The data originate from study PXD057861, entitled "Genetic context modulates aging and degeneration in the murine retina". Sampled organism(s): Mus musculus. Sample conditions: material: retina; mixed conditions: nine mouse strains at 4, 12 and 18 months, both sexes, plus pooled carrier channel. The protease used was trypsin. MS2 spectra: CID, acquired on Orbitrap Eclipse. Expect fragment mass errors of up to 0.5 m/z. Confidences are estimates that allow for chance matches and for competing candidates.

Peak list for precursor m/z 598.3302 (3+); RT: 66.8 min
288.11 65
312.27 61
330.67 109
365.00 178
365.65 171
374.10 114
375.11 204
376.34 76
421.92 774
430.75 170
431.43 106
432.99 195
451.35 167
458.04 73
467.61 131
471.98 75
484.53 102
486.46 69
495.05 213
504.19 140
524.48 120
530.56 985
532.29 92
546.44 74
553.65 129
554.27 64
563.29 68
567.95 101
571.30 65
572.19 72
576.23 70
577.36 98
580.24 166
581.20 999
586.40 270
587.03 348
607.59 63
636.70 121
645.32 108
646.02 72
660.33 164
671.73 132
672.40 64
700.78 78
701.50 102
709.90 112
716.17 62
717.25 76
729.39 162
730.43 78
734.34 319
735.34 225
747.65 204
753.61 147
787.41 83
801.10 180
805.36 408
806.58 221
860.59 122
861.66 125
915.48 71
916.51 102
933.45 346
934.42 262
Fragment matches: y2 = 288.11; y3 = 375.11; b6^2 = 495.05; y4 = 504.19; b7^2 = 530.56; b2 = 532.29; b9^2 = 645.32; b3 = 660.33; b10-H2O^2 = 700.78; b10^2 = 709.90; y6-NH3 = 717.25; b4-H2O = 729.39; y6 = 734.34; b11^2 = 753.61; y7 = 805.36; b5 = 860.59; y8-H2O = 915.48; y8 = 933.45; y8 isotope = 934.42
Match: [+304.2071]-QVQSLQAETESLR - 99%
Explained intensity: 37% | Cleavages seen: 8 of 12 | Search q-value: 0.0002